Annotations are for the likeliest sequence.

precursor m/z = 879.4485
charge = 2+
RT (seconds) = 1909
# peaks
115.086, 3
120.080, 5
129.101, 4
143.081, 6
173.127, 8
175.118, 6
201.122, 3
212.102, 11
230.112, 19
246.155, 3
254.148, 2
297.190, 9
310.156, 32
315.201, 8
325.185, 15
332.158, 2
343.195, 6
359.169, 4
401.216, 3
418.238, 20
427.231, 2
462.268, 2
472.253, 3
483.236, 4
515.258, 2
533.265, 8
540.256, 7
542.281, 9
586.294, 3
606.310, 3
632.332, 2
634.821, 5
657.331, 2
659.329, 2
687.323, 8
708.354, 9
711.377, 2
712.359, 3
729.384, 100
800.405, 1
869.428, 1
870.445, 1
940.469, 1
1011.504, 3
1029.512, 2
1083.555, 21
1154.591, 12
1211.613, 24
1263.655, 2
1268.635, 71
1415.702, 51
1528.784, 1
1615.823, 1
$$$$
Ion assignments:
175.12,y1 +R
246.16,y2 +A
418.24,y4 +TA
533.27,y5 +D
632.33,y6 +V
729.38,y7 +P
1083.56,y8 +K[Biotin]
542.28,y8²⁺
1154.59,y9 +A
1211.61,y10 +G
606.31,y10²⁺
1268.64,y11 +G
634.82,y11²⁺
1415.70,y12 +F
708.35,y12²⁺
1528.78,y13 +I
1615.82,y14 +S
143.08,b2 +AA
230.11,b3 +S
343.20,b4 +I
1029.51,b9
515.26,b9²⁺
401.22,y4-NH3
711.38,y7-H2O
712.36,y7-NH3
212.10,b3-H2O
325.19,b4-H2O
472.25,b5-H2O
586.29,b7-H2O
657.33,b8-H2O
1011.50,b9-H2O
115.09,a2
315.20,a4
870.45,parent-H2O²⁺
173.13,internal-SI-CO
201.12,internal-SI
483.24,internal-GAK[Biotin]
540.26,internal-GGAK[Biotin]
120.08,F immonium
Candidates, best first: {"AASIFGGAK[Biotin]PVDTAAR": "90%"}
Formula: C77H124N22O23S; Theoretical neutral mass: 1756.8930 Da; Mass error: -6.0 ppm; Bonds covered: 13 of 15; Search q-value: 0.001; Protein's organism: Homo sapiens; Measured neutral mass: 1756.882 Da; Residues whose order the peaks leave open: T13-A14

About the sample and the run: Taxonomy: Homo sapiens. Protease used: trypsin. Dissociation method: HCD.